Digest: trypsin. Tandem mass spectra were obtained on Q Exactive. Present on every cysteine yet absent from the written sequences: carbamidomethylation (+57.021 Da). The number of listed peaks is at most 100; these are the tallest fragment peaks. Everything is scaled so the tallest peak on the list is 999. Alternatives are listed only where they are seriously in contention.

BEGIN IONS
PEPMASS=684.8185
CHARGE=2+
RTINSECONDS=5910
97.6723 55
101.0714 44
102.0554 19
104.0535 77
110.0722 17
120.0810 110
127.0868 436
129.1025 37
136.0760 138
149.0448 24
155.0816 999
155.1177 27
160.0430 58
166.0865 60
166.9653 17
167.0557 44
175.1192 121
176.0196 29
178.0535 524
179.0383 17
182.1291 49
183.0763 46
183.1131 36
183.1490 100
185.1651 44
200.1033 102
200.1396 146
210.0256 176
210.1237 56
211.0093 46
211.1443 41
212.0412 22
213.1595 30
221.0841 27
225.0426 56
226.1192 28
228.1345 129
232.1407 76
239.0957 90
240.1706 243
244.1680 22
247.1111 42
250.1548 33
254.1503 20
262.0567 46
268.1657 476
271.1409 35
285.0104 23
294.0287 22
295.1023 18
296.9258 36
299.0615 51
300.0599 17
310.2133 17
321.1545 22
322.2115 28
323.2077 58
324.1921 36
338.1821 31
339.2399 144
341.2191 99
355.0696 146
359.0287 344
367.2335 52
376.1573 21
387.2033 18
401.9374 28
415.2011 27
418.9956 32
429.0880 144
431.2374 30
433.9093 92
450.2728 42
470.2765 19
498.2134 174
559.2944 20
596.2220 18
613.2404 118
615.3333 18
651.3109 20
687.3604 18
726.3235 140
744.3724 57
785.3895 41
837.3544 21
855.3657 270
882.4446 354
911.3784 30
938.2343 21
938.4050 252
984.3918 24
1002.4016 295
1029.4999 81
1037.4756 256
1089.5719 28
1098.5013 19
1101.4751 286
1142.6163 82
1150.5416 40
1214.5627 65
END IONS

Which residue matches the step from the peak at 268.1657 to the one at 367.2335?
The gap comes to 99.0678. The residue that fits is valine (V), residue mass 99.0684.

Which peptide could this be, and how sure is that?
GPIVM(+15.99)ELDCYR
P(correct): 0.99

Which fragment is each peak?
102.0554 imm(E); 104.0535 imm(M); 127.0868 a2; 136.0760 imm(Y); 155.0816 b2; 175.1192 y1; 183.1490 int PI-CO; 185.1651 int IV-CO; 211.1443 int PI; 213.1595 int IV; 240.1706 a3; 247.1111 int VM(+15.99); 250.1548 b3-H2O; 268.1657 b3; 310.2133 int PIV; 321.1545 y2-NH3; 338.1821 y2; 339.2399 a4; 367.2335 b4; 450.2728 b5-CH4SO; 498.2134 y3; 613.2404 y4; 726.3235 y5; 837.3544 y6-H2O; 855.3657 y6; 938.4050 y7-CH4SO; 984.3918 y7-H2O; 1002.4016 y7; 1037.4756 y8-CH4SO; 1101.4751 y8; 1214.5627 y9